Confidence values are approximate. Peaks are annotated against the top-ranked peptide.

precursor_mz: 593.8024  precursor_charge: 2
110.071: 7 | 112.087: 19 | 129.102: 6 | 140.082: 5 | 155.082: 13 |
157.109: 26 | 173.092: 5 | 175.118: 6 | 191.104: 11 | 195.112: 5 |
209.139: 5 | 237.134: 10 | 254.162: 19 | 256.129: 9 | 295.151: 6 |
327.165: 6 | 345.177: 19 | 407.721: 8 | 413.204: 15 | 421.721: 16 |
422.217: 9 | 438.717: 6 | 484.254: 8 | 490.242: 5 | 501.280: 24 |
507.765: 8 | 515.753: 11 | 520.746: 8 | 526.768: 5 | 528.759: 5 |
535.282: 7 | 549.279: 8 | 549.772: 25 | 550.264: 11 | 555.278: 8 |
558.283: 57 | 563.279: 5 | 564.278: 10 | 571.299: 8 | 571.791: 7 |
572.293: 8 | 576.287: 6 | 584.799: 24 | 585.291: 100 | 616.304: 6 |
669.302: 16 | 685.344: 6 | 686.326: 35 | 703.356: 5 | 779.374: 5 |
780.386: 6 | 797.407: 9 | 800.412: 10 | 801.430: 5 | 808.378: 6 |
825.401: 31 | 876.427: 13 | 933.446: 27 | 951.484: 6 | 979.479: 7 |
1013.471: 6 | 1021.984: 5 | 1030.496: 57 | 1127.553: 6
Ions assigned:
* 112.087 = imm R-NH3
* 155.082 = int PG
* 173.092 = y2-H2O
* 191.104 = y2
* 237.134 = b2-NH3
* 254.162 = b2
* 256.129 = int PGT
* 327.165 = y4-H2O
* 345.177 = y4
* 413.204 = b7-NH3(2+)
* 421.721 = b7(2+)
* 438.717 = y8(2+)
* 484.254 = y5-NH3
* 490.242 = b9-NH3(2+)
* 501.280 = y5
* 515.753 = y10(2+)
* 549.279 = b10(2+)
* 571.299 = b5
* 584.799 = precursor-H2O(2+)
* 585.291 = precursor-NH3(2+)
* 616.304 = y6
* 669.302 = b6-NH3
* 686.326 = b6
* 779.374 = y7
* 825.401 = b7-NH3
* 876.427 = y8
* 933.446 = y9
* 979.479 = b9-NH3
* 1013.471 = y10-NH3
* 1030.496 = y10
Candidate peptides:
- RPGPYDRPGTA [0.99]
Precursor mass error: +1.0 ppm; Cleavages seen: 9 of 10; From protein: Heterogeneous nuclear ribonucleoprotein F (HNRNPF, P52597); Location: 206-216; Organism: Homo sapiens; Observed mass: 1185.590 Da

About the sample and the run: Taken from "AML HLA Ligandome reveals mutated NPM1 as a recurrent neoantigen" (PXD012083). The sample derives from Homo sapiens. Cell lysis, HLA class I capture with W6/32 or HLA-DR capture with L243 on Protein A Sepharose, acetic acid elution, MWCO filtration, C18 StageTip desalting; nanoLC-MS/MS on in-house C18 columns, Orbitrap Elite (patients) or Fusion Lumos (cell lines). Conditions of this sample: material: peripheral blood mononuclear cells; clinical group: acute myeloid leukemia; extract: HLA-bound peptides (immunoprecipitation). No protease was used to prepare these peptides. These are HCD spectra.